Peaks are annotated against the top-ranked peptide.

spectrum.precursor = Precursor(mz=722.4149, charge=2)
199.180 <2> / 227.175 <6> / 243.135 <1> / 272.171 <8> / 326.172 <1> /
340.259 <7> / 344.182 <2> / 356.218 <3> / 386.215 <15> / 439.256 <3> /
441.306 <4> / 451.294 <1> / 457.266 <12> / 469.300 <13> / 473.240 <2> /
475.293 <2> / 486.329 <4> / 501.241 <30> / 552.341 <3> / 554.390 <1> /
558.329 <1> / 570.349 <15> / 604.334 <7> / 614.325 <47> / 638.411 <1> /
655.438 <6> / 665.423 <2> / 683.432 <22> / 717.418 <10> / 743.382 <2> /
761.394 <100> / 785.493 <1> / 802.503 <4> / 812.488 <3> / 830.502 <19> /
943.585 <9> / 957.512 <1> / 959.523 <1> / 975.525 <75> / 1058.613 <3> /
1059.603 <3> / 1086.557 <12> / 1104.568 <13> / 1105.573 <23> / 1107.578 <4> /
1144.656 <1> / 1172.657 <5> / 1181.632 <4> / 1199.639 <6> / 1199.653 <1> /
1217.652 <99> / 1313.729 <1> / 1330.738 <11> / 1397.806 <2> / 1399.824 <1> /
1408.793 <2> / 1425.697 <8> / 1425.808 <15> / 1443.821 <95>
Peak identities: 199.180: a2; 227.175: b2; 243.135: IE internal; 272.171: y2; 326.172: EK[hydroxyisobutyryl]-H2O internal; 340.259: b3; 344.182: EK[hydroxyisobutyryl] internal; 356.218: LIE internal; 386.215: y3; 439.256: IEK[hydroxyisobutyryl]-H2O internal; 441.306: a4; 451.294: b4-H2O; 457.266: IEK[hydroxyisobutyryl] internal; 469.300: b4; 475.293: K[hydroxyisobutyryl]FI internal; 501.241: y4; 570.349: LIEK[hydroxyisobutyryl] internal; 604.334: IEK[hydroxyisobutyryl]F internal; 614.325: y5; 655.438: a5; 665.423: b5-H2O; 683.432: b5; 743.382: y6-H2O; 761.394: y6; 802.503: a6; 812.488: b6-H2O; 830.502: b6; 943.585: b7; 957.512: y7-H2O; 975.525: y7; 1058.613: b8; 1086.557: y8-H2O; 1104.568: y8; 1144.656: a9; 1172.657: b9; 1199.639: y9-H2O; 1217.652: y9; 1330.738: y10; 1443.821: precursor
Possible identities: {"LLIEK[hydroxyisobutyryl]FIDNPR": "90%"}
PTMs: hydroxyisobutyrylation on K5
Chemical formula: C67H110N16O19
Monoisotopic mass: 1442.8133 Da
Share of listed intensity explained: 88%
Cleavages seen: 9 of 10
Organism: Mus musculus
Measured neutral mass: 1442.815 Da

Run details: The analysed material came from Mus musculus. Sample details: material: kidney. The digestion used trypsin. Run on timsTOF Pro. Fragment m/z values are singly charged equivalents where a charge could be assigned, and as recorded otherwise.